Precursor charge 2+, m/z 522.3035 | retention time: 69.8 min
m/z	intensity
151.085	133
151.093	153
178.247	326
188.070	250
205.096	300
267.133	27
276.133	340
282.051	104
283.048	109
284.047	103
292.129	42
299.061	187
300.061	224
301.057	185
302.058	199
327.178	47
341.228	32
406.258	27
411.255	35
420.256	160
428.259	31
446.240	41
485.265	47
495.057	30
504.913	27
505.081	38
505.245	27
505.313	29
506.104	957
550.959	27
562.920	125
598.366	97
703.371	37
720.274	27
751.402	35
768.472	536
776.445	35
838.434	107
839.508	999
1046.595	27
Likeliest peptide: RIASGLGLAW
Est. probability: 99%
Elemental formula: C48H78N14O12
Mass error: +0.1 ppm
Share of listed intensity explained: 42%
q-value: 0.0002
From protein: Glutathione S-transferase 3, mitochondrial (MGST3, O14880)
Protein positions: 84-93
Precursor neutral mass: 1042.592 Da
Stretches of unproven order: R1-A3, G5-L6, G7-L8
Labelled peaks: b9 (839.51), b8 (768.47), y2 (276.13), y1 (205.10), b9^2 (420.26), b6 (598.37), y4 (446.24), y7 (703.37), b9-H2O^2 (411.26), b3 (341.23), b4 (428.26)

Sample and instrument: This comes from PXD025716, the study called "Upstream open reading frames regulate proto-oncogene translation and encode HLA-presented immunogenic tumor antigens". The sample analysed here came from Homo sapiens. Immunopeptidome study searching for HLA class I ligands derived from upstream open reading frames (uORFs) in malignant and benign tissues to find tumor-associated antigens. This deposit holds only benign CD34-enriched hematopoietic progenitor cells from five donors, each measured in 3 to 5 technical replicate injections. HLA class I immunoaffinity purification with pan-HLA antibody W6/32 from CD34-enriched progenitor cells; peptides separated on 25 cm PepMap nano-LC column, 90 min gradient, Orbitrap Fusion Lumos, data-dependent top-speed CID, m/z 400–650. The workflow contained no protease digestion step. Fragmentation type: CID.